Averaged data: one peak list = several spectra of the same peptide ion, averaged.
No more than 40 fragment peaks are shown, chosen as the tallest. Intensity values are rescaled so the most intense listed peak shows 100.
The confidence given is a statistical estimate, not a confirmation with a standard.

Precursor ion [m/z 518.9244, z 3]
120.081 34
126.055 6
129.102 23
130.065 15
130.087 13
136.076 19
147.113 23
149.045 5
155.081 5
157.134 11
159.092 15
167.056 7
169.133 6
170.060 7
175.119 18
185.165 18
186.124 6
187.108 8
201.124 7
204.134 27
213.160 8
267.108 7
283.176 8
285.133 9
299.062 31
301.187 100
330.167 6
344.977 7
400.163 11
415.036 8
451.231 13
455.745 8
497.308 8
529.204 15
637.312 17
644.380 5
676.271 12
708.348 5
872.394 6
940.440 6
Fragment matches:
  147.113 y1
  204.134 y2
  301.187 y3
  497.308 y5
  644.380 y6
  455.745 y8^2
  129.102 y1-18
  130.087 y1-17
  186.124 y2-18
  187.108 y2-17
  283.176 y3-18
  400.163 int DFH
  529.204 int DFHE
  120.081 imm F
Shortlist: {"Q[Gln->pyro-Glu]SALDFHEFPVPGK": "probable, 90%"}
Mods: cyclisation to pyroglutamate on Q1; Monoisotopic mass: 1553.7514 Da; Bonds covered: 6 of 13; From protein: NADP-dependent malic enzyme (maeB, P76558); Species: Escherichia coli; Order not shown by the fragments: Q1-F6, H7-E8, P10-V11

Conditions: The sample was taken from Escherichia coli. Fragment ions were generated by HCD.